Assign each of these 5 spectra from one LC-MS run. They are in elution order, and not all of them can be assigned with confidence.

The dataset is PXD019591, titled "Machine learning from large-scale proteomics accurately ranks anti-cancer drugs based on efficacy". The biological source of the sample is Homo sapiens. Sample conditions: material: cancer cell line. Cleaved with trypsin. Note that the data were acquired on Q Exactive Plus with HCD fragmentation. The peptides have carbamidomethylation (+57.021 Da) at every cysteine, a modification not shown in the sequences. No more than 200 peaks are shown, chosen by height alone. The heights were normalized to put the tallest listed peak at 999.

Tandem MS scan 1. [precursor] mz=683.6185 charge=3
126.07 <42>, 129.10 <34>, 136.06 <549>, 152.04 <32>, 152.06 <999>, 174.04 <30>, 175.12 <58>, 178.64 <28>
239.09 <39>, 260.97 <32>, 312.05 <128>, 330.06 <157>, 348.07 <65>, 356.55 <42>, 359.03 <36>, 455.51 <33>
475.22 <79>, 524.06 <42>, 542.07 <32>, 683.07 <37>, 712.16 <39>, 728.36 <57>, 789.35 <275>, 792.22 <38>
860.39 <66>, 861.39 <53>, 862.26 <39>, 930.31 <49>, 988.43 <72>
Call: GHNSSNS[+79.9663]PSLQAGGAEGAGDR (favoured, 65%); or GHNSS[+79.9663]NSPSLQAGGAEGAGDR (outside chance, 10%); or GHNS[+79.9663]SNSPSLQAGGAEGAGDR (outside chance, 10%); or GHNSSNSPS[+79.9663]LQAGGAEGAGDR (outside chance, 5%)
Fragment annotation for the first candidate:
175.12: y1
475.22: y5
789.35: y9
860.39: y10
861.39: y10 isotope
930.31: b9-H2O
988.43: y11

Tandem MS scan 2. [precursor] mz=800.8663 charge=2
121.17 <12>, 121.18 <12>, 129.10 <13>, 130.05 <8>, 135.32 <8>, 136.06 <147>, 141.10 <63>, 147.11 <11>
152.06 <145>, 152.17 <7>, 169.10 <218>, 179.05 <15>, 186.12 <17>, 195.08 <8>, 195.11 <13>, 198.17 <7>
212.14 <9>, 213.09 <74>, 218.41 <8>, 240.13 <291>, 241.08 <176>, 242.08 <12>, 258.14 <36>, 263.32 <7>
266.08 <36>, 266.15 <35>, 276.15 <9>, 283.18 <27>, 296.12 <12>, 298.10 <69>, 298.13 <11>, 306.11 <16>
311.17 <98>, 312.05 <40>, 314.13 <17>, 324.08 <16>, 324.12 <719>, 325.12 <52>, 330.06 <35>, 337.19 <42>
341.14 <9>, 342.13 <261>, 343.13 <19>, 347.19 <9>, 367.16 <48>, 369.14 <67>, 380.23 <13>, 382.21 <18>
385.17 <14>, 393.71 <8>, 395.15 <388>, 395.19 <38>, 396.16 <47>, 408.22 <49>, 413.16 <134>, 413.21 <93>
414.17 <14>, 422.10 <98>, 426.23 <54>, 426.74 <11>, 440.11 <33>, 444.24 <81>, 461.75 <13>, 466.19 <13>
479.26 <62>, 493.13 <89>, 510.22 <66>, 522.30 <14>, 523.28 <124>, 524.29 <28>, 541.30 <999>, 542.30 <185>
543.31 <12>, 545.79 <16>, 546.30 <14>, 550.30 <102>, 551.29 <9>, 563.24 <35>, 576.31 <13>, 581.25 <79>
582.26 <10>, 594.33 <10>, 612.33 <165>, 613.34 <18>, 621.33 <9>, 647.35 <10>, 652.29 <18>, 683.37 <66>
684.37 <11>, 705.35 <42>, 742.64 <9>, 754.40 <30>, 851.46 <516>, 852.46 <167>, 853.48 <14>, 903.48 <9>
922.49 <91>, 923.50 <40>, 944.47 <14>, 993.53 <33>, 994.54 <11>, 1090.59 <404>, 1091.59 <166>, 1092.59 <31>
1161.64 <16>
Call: [+42.0106]-S[+79.9663]ETAPAAPAAAPPAEK (secure, 98%)
Fragment annotation:
129.10: y1-H2O
141.10: internal-AP-CO
147.11: y1
169.10: internal-AP
195.11: internal-PP
240.13: internal-APA
241.08: b2-H3PO4
242.08: b2-H3PO4 isotope
258.14: y2-H2O
266.15: internal-APP
276.15: y2
311.17: internal-APAA
337.19: internal-PAAP
342.13: b3-H3PO4
343.13: b3-H3PO4 isotope
347.19: y3
395.19: internal-PPAE
408.22: internal-PAAPA
422.10: b3-H2O
426.23: y9++
426.74: y9++ isotope
440.11: b3
444.24: y4
461.75: y10++
479.26: internal-PAAPAA
493.13: b4-H2O
510.22: b5-H3PO4
523.28: y5-H2O
524.29: y5-H2O isotope
541.30: y5
542.30: y5 isotope
545.79: y12++
546.30: y12++ isotope
581.25: b6-H3PO4
582.26: b6-H3PO4 isotope
594.33: y6-H2O
612.33: y6
613.34: y6 isotope
652.29: b7-H3PO4
683.37: y7
684.37: y7 isotope
754.40: y8
851.46: y9
852.46: y9 isotope
922.49: y10
923.50: y10 isotope
993.53: y11
994.54: y11 isotope
1090.59: y12
1091.59: y12 isotope
1092.59: y12 2nd isotope
1161.64: y13

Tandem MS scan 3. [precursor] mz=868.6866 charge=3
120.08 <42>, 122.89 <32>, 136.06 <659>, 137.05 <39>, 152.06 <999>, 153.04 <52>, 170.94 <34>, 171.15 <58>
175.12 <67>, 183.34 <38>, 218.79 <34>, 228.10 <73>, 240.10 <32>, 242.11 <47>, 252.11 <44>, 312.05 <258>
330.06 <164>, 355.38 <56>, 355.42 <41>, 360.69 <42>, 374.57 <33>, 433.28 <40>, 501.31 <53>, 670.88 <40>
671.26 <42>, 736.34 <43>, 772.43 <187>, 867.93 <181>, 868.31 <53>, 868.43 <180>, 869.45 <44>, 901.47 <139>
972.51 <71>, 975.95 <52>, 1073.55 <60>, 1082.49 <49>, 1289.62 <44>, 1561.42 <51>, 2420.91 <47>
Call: S[+79.9663]ASTES[+79.9663]GFHNHTDTAEGDVIAAAR (uncertain, 45%); or SAS[+79.9663]TES[+79.9663]GFHNHTDTAEGDVIAAAR (outside chance, 30%); or SAST[+79.9663]ES[+79.9663]GFHNHTDTAEGDVIAAAR (outside chance, 5%); or anything else (outside chance, 20%)
Fragment annotation for the first candidate:
120.08: imm. F
175.12: y1
228.10: b3-H3PO4
501.31: y5
772.43: y8
901.47: y9
972.51: y10
975.95: y19-H3PO4++
1289.62: y13

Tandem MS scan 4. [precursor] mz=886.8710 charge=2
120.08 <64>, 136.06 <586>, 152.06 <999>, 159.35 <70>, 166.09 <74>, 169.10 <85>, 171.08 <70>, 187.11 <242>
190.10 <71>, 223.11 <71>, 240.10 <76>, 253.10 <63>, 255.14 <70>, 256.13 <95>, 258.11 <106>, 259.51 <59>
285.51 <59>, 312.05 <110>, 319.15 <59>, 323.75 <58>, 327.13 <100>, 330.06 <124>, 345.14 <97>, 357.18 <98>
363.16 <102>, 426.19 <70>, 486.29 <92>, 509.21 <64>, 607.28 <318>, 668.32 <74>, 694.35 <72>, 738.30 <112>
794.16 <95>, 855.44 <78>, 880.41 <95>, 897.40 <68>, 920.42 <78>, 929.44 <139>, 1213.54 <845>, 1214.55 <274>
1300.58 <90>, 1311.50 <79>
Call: VSSTSPSTGEHELS[+79.9663]AGF (uncertain, 45%); or VSSTSPS[+79.9663]TGEHELSAGF (outside chance, 30%); or VSSTSPST[+79.9663]GEHELSAGF (outside chance, 10%)
Fragment annotation for the first candidate:
120.08: imm. F
166.09: y1
169.10: b2-H2O
187.11: b2
223.11: y2
256.13: b3-H2O
357.18: b4-H2O
363.16: y4-H3PO4
607.28: y12-H3PO4++
1213.54: y12-H3PO4
1214.55: y12-H3PO4 isotope
1300.58: y13-H3PO4
1311.50: y12

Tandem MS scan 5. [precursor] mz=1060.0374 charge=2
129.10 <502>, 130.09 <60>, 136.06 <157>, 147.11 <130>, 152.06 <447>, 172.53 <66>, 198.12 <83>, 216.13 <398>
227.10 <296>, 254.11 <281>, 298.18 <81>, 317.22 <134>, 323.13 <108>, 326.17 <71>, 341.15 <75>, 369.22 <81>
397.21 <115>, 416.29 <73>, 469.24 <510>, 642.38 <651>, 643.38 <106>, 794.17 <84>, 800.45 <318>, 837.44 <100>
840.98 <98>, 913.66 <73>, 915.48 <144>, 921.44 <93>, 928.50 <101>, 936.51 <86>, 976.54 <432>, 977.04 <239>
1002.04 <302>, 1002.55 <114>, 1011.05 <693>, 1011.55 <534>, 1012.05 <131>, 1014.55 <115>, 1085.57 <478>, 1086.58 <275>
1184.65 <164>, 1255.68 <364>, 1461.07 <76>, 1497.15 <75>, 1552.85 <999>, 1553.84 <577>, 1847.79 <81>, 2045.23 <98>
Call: S[+79.9663]PSSKPSLAVAVDSAPEVAVK (secure, 98%)
Fragment annotation:
129.10: y1-H2O
130.09: y1-NH3
147.11: y1
198.12: internal-SK-H2O
216.13: internal-SK
227.10: internal-PE
254.11: b3-H3PO4
298.18: internal-PSL
317.22: y3
326.17: internal-PEV
341.15: b4-H3PO4
369.22: internal-PSLA
397.21: internal-APEV
416.29: y4
469.24: b5-H3PO4
642.38: y6
643.38: y6 isotope
800.45: y8
837.44: b9-H3PO4
840.98: y17++
915.48: y9
936.51: b10-H3PO4
976.54: y20++
977.04: y20++ isotope
1011.05: p-H3PO4++
1011.55: p-H3PO4++ isotope
1012.05: p-H3PO4++ 2nd isotope
1014.55: y10
1184.65: y12
1255.68: y13
1552.85: y16
1553.84: y16 isotope